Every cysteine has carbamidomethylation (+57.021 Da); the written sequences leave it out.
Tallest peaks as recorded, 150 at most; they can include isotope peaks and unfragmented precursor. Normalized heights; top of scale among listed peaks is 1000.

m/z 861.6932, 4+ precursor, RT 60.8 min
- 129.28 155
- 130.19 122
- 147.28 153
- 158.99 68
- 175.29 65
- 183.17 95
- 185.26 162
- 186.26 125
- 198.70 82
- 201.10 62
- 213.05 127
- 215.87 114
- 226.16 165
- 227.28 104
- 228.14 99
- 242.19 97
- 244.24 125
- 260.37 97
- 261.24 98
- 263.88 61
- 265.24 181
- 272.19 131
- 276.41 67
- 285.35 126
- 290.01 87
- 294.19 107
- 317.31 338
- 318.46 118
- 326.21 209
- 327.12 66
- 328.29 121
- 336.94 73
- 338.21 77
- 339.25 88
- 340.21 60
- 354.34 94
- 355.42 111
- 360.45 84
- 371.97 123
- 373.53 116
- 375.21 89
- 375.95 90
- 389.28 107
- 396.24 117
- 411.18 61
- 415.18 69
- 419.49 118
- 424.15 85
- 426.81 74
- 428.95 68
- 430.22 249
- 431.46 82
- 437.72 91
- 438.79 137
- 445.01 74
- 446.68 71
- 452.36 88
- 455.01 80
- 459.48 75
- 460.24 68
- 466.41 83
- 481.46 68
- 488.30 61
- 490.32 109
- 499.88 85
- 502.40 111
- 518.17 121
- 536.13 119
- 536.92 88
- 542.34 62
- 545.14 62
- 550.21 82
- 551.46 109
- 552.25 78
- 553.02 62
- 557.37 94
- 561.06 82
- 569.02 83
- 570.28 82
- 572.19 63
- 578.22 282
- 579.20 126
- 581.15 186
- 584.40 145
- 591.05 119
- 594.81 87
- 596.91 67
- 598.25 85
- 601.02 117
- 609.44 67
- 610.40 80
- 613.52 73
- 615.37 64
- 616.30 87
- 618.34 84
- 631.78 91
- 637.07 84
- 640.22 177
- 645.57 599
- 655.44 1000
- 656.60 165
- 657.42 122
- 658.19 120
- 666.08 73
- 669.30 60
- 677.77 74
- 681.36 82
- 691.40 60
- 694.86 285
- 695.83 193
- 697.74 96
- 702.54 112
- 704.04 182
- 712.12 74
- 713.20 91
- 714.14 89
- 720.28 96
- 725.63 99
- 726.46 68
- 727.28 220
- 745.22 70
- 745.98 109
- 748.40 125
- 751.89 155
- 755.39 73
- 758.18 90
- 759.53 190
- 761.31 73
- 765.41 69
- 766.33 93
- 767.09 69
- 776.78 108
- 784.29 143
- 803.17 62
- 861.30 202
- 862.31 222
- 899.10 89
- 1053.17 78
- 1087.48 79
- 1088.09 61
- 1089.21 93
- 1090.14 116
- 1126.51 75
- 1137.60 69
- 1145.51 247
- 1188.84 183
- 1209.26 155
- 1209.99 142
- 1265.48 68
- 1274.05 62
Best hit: RKPPVPLDWAEVQSQGEANADQQNEPQLGLK with an M+1 precursor
Confidence: leaning
Other candidates: RKPPVPLDWAEVQ[+0.9840]SQGEANADQQNEPQLGLK, doubtful
Peak labels for the leading candidate: y6 (655.44), b11(2+) (645.57), y3 (317.31), y4 (430.22), y6 M+1 (656.60), b22(2+) (1209.26), y1 (147.28), y7 (784.29), b2 (285.35), y2 (260.37), a3 (354.34), b8(2+) (452.36), b20(2+) (1087.48), y10-NH3 (1137.60)

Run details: The origin of the sample is Mus musculus. The sample: material: retina; genotype: RhoP23H/WT heterozygous; health: retinitis pigmentosa model (autosomal dominant). Digestion enzyme: trypsin. Instrument = Orbitrap Fusion Lumos; fragmentation = HCD. Fragment m/z values are accurate only to about 0.5.